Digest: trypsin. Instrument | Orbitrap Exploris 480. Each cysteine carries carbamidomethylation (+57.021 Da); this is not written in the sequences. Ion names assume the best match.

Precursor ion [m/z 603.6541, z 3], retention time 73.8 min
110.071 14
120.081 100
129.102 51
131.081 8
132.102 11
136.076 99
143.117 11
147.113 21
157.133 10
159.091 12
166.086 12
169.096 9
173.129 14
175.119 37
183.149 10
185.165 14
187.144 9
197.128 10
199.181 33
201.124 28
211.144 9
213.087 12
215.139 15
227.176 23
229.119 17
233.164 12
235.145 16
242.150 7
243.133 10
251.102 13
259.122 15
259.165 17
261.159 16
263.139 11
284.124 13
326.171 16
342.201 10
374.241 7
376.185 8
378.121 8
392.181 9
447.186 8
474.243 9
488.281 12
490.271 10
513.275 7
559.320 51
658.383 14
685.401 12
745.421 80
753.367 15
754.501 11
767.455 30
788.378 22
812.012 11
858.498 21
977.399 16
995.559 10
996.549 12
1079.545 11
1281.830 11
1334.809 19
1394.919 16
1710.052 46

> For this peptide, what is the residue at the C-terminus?
The residue is arginine (R).

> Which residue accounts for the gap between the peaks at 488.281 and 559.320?
For a gap of 71.039, the match is alanine (A), with residue mass 71.037.

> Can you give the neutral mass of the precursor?
Multiplying (m/z − 1.00728) by 3 gives a neutral mass of 1807.940 Da.

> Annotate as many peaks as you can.
136.076: imm. Y | 175.119: y1 | 235.145: a2 | 263.139: b2 | 284.124: internal-PDA | 326.171: internal-LPD | 342.201: internal-VEL | 392.181: b3 | 447.186: internal-PDAY | 488.281: y4 | 559.320: y5 | 658.383: y6 | 745.421: y7 | 788.378: b7 | 858.498: y8

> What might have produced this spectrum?
YVELPDAYLSVAEALR
Confidence: secure
Lower-ranked matches: none in contention

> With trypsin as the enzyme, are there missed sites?
None present.

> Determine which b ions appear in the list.
b2, b3 and b7.

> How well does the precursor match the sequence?
The mass error is +2.7 ppm, as the calculated m/z is 603.6525.